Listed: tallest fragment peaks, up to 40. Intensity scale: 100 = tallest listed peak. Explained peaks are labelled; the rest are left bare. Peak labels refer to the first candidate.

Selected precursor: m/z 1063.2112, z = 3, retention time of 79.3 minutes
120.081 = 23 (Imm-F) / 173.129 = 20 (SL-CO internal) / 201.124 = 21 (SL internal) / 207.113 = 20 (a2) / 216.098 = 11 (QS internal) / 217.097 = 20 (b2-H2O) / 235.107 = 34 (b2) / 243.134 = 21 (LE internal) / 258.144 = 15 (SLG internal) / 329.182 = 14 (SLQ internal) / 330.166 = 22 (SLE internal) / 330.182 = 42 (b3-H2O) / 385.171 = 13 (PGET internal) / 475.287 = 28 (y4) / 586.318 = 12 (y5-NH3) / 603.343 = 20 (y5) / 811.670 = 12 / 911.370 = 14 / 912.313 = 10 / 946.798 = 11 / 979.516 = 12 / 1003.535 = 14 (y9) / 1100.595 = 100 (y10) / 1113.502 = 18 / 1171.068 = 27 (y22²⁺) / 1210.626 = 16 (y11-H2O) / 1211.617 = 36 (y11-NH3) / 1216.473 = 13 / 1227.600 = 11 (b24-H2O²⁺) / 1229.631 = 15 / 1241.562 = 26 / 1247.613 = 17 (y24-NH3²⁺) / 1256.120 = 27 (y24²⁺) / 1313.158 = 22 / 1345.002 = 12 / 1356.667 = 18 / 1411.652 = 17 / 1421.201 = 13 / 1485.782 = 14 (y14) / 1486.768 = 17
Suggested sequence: FSLESLGISSLQTSDHGTVQPGETIQSQIK
Chance of being right: 90%
Runners-up: none found
Calculated monoisotopic mass: 3186.6045 Da
Intensity explained: 72%
Bonds covered: 8 of 29
Protein match: Protein-glutamine gamma-glutamyltransferase 4 (TGM4, P49221)
Position in protein: 622-651
Measured neutral mass: 3186.612 Da
Order not fixed by the main ion series: F1-S2, L3-L6, G7-I8, S9-H16, G17-Q20, G22-I25, S27-K30

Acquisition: Sample organism: Homo sapiens. Sample conditions: clinical group: histologically normal; time: adult; material: prostate; extract: basic reversed-phase peptide fractionation; method: basic reversed-phase fractionation, LTQ Orbitrap Elite; fraction: 02. Proteolytic enzyme: trypsin. The peptide ions were fragmented by HCD.